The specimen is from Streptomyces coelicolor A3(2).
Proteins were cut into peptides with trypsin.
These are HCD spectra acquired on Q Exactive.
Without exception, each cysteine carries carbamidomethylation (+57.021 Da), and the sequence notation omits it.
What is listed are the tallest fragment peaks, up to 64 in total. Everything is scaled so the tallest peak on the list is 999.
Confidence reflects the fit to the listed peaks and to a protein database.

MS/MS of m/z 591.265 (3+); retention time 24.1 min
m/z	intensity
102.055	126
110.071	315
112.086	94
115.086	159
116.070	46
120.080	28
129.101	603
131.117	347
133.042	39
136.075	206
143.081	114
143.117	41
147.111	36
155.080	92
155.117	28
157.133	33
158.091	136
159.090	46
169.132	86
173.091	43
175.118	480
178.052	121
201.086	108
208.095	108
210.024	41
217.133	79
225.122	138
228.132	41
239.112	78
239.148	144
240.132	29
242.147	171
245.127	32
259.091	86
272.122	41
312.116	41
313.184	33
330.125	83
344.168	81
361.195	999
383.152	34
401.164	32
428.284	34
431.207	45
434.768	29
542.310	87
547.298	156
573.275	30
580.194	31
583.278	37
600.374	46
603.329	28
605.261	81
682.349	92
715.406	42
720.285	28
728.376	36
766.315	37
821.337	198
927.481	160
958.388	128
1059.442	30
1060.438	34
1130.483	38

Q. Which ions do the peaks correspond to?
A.
mz,ion
175.118,y1 +R
361.195,y2 +W
605.261,y4 +ED
720.285,y5 +D
821.337,y6 +T
958.388,y7 +H
1059.442,y8 +T
1130.483,y9 +A
242.147,b2 +LQ
313.184,b3 +A
158.091,y1-NH3
344.168,y2-NH3
225.122,b2-NH3
115.086,internal AA-CO
143.081,internal AA
155.080,internal AT-H2O
173.091,internal AT
201.086,internal AE
239.112,internal TH
259.091,internal EE
272.122,internal AAE
312.116,internal AEE-H2O
330.125,internal AEE
401.164,internal AAEE
102.055,imm. E
110.071,imm. H
112.086,imm. R-NH3
159.090,imm. W
1060.438,y8 13C

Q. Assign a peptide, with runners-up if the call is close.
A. {"LQAAEEATHTDEDWR": 0.99}

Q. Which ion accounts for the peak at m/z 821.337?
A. m/z 821.337: y6, the last 6 residues (TDEDWR), charge 1+.